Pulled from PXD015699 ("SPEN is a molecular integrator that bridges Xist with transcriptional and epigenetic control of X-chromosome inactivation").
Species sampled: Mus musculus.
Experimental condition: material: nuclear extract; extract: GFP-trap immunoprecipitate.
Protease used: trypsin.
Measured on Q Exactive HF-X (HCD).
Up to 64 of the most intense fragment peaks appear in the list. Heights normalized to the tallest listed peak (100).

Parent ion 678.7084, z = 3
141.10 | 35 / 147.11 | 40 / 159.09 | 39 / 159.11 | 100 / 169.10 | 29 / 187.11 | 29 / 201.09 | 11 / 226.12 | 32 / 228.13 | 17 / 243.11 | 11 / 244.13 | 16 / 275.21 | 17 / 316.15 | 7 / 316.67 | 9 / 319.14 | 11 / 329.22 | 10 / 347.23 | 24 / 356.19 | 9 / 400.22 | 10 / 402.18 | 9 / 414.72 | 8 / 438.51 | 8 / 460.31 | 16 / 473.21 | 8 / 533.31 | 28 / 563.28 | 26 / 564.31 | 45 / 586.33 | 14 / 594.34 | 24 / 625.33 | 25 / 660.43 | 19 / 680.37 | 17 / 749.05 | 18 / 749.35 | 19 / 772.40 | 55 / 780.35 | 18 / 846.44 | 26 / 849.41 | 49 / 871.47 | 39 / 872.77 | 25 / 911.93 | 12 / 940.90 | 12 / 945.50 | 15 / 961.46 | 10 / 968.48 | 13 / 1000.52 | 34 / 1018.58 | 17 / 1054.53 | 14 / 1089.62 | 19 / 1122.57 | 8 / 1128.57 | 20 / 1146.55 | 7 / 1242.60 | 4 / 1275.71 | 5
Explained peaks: 147.11 = y(1); 347.23 = y(3); 460.31 = y(4); 660.43 = y(6); 1018.58 = y(9); 1089.62 = y(10); 1275.71 = y(12); 563.28 = b(5); 846.44 = b(8); 945.50 = b(9); 329.22 = y(3)-18; 586.33 = y(11)-17(2+); 414.72 = b(8)-18(2+); 1128.57 = b(11)-17; 400.22 = int KDGV
Peptide call: YKDGVPVSVAETQTVISIK
Chance of being right: 99%
Elemental formula: C91H152N22O30 | Mass error: -0.5 ppm | Backbone bonds with an ion: 9 of 18 | Precursor neutral mass: 2033.103 Da | Residues whose order the peaks leave open: Y1-V5, P6-V7, E11-Q13, T14-V15, S17-I18